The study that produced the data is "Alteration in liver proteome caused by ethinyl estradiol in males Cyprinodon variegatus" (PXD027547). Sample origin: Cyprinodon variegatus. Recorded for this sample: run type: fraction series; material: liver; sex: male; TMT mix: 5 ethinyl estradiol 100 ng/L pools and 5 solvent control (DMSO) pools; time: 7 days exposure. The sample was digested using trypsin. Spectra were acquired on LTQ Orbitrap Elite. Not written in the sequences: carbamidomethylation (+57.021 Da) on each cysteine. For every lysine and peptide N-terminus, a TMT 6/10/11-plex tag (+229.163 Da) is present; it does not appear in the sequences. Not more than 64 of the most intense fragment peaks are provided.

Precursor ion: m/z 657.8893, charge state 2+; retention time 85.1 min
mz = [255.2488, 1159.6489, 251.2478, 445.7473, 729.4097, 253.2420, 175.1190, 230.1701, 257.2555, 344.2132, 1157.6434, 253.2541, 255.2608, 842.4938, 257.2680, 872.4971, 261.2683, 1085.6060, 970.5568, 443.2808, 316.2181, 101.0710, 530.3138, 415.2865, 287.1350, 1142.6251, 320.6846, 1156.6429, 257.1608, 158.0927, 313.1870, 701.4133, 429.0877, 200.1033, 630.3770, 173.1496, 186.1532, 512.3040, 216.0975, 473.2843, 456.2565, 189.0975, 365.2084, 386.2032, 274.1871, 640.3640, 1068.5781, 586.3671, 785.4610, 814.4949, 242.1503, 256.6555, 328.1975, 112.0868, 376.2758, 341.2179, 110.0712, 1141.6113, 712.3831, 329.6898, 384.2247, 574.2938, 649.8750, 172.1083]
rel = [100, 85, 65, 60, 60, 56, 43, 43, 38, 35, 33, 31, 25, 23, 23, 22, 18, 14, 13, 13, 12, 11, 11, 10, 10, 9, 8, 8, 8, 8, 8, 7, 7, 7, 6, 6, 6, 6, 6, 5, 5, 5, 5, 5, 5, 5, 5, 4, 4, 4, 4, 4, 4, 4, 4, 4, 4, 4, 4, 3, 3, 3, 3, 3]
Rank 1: NVSQAIQAVR (99%)
PTMs: only the fixed ones | Calculated mass: 1313.7618 Da | Share of listed intensity explained: 37% | Bonds covered: 8 of 9 | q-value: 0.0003 | Species: Cyprinodon variegatus | Stretches of unproven order: Q4-A5
Matched peaks:
101.0710,imm Q
112.0868,imm R-NH3
158.0927,y(1)-NH3
175.1190,y(1)
230.1701,cleaved tag
257.1608,y(2)-NH3
274.1871,y(2)
287.1350,internal SQA
313.1870,internal QAI
316.2181,a(1)
328.1975,y(3)-NH3
344.2132,b(1)
384.2247,internal AIQA
386.2032,internal VSQA
415.2865,a(2)
443.2808,b(2)
456.2565,y(4)-NH3
473.2843,y(4)
512.3040,b(3)-H2O
530.3138,b(3)
586.3671,y(5)
640.3640,b(4)-H2O
701.4133,a(5)
712.3831,b(5)-NH3
729.4097,b(5)
785.4610,y(7)
814.4949,a(6)
842.4938,b(6)
872.4971,y(8)
970.5568,b(7)